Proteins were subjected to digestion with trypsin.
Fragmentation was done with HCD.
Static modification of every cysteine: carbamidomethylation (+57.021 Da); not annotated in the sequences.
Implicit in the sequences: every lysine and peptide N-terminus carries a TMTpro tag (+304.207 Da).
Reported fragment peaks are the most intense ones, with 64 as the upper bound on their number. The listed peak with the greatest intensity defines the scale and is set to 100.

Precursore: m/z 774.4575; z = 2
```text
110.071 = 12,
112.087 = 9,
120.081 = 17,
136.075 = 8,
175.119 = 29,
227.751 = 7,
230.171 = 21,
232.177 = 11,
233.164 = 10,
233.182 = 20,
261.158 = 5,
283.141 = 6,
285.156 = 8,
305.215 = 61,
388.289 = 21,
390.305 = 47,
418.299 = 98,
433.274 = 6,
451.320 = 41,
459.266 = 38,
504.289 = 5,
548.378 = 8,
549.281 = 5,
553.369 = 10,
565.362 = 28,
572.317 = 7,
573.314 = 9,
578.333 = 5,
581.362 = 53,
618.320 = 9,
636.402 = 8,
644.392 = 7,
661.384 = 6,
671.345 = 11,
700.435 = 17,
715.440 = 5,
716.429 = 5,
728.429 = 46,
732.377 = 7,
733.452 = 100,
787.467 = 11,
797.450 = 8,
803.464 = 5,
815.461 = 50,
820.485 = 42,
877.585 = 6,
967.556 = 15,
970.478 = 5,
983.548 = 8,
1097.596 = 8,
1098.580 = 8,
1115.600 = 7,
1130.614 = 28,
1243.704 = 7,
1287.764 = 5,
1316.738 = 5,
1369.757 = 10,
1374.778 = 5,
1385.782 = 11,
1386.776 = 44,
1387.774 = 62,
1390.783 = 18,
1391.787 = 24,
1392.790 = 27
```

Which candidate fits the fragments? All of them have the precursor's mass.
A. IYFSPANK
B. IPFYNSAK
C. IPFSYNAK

The answer is A, IYFSPANK. A count of matched b and y ions gives 13 for A, 4 for B and 5 for C.

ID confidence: secure, 99%
Annotation: 120.08 is imm. F, 136.08 is imm. Y, 283.14 is int PAN, 305.22 is tag ion, 390.31 is a1+, 418.30 is b1+, 451.32 is y1+, 553.37 is a2+, 565.36 is y2+, 581.36 is b2+, 636.40 is y3+, 700.44 is a3+, 715.44 is y4-H2O+, 716.43 is y4-NH3+, 728.43 is b3+, 733.45 is y4+, 787.47 is a4+, 797.45 is b4-H2O+, 803.46 is y5-NH3+, 815.46 is b4+, 820.49 is y5+, 967.56 is y6+, 983.55 is b6+, 1097.60 is b7+, 1130.61 is y7+